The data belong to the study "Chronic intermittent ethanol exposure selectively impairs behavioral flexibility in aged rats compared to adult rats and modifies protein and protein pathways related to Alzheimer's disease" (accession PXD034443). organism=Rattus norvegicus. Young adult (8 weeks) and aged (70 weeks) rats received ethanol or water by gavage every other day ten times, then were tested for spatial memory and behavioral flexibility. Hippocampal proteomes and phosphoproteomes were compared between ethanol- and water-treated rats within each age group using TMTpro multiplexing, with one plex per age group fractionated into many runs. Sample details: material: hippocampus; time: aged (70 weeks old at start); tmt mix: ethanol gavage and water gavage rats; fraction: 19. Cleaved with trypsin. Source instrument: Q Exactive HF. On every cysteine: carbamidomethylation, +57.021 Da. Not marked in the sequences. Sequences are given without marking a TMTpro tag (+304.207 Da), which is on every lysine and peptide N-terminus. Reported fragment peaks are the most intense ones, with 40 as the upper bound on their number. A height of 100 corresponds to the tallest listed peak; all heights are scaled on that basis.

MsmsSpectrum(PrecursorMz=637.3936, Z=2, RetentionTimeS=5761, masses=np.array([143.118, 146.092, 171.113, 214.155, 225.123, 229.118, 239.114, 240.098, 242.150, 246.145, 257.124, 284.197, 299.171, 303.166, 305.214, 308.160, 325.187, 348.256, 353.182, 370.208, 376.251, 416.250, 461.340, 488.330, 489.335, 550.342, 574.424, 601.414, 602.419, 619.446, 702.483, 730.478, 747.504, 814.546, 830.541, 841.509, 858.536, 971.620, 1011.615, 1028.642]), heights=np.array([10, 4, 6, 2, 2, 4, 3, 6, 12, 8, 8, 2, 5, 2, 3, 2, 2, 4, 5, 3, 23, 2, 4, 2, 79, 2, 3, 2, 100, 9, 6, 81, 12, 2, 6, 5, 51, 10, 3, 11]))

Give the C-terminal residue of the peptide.
Residue: asparagine (N).

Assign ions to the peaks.
246.145	y2+
303.166	y3+
416.250	y4+
376.251	b1+
489.335	b2+
602.419	b3+
730.478	b4+
858.536	b5+
971.620	b6+
1028.642	b7+
229.118	y2-NH3+
841.509	b5-NH3+
1011.615	b7-NH3+
348.256	a1+
461.340	a2+
574.424	a3+
702.483	a4+
830.541	a5+
143.118	internal-LG-CO
171.113	internal-LG
214.155	internal-LQ-CO
242.150	internal-LQ
257.124	internal-QQ
284.197	internal-LGL
299.171	internal-QLG
370.208	internal-LQQ
305.214	whole tag

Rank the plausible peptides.
AILQQLGLN
ID confidence: 0.99
Other contenders: none close

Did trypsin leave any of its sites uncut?
Count: 0.

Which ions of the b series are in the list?
b1, b2, b3, b4, b5, b6 and b7.